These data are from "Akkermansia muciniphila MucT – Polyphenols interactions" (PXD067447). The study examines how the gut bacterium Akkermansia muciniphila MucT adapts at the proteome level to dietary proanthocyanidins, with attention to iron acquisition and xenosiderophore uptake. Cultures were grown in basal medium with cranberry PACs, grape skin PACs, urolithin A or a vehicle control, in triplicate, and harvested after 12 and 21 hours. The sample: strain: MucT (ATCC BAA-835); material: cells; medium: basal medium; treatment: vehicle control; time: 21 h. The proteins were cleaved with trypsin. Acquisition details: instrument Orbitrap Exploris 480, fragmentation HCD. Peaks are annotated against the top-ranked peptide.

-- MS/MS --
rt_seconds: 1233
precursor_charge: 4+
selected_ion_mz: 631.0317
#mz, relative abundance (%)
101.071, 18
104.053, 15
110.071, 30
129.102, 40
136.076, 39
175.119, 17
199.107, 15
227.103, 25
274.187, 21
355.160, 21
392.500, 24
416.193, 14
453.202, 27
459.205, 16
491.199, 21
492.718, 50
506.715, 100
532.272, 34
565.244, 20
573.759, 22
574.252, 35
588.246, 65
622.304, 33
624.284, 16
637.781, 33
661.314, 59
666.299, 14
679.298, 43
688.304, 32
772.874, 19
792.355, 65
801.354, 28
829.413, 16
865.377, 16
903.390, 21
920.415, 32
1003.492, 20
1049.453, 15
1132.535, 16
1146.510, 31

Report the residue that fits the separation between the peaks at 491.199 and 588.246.
A residue mass of 97.053, that of proline (P), matches the observed gap of 97.047.

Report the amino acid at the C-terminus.
Arginine [R].

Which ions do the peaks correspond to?
101.07	imm. Q
104.05	imm. M
110.07	imm. H
136.08	imm. Y
175.12	y1
199.11	internal TP
227.10	internal PE
274.19	y2
355.16	internal PEQ
392.50	b10+++
459.21	b12+++
491.20	b4
506.72	b9++
532.27	y4
565.24	y9-NH3++
573.76	y9++
588.25	b5
624.28	y10++
637.78	b11++
661.31	y5
679.30	b12-H2O++
688.30	b12++
792.36	y6
801.35	b14++
865.38	b15++
903.39	y7-NH3
920.42	y7
1049.45	y8
1146.51	y9

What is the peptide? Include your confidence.
HESHPETGHYVTPEQMEEEVR 0.99

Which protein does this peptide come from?
beta-galactosidase (Amuc_0824, B2UQC2), residues 422 to 442.

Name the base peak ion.
m/z 506.715 is labelled b9++, which refers to the first 9 residues (HESHPETGH), charge 2+.

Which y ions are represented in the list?
y1, y2, y4, y5, y6, y7, y8, y9 and y10.

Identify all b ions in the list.
b4, b5, b9, b10, b11, b12, b14 and b15.